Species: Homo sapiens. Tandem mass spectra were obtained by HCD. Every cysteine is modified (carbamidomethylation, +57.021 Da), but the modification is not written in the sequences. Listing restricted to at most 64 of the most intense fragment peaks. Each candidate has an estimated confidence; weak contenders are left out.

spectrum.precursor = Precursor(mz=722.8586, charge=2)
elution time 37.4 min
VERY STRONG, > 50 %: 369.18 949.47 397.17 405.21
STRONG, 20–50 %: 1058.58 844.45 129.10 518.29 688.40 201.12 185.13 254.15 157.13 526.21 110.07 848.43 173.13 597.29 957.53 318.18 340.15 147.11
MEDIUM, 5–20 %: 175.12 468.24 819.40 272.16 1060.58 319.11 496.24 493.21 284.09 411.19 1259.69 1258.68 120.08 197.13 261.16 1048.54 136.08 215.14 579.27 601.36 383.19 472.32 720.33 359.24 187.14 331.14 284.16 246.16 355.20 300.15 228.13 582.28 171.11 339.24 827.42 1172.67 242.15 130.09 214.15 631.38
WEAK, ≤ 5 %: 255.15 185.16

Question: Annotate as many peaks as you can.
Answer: 129.10 = y1-H2O, 130.09 = y1-NH3, 147.11 = y1, 261.16 = y2, 284.09 = b3, 318.18 = y3, 319.11 = int(TCG), 331.14 = int(CGI), 369.18 = a4, 397.17 = b4, 405.21 = y4, 468.24 = a5, 496.24 = b5, 518.29 = y5, 579.27 = b6-H2O, 597.29 = b6, 631.38 = y6, 688.40 = y7, 848.43 = y8, 949.47 = y9, 1048.54 = y10

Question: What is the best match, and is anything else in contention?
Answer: [-17.0265]-QGDLVTCGILSGNK
Assignment confidence: 0.99
Other possibilities: none in contention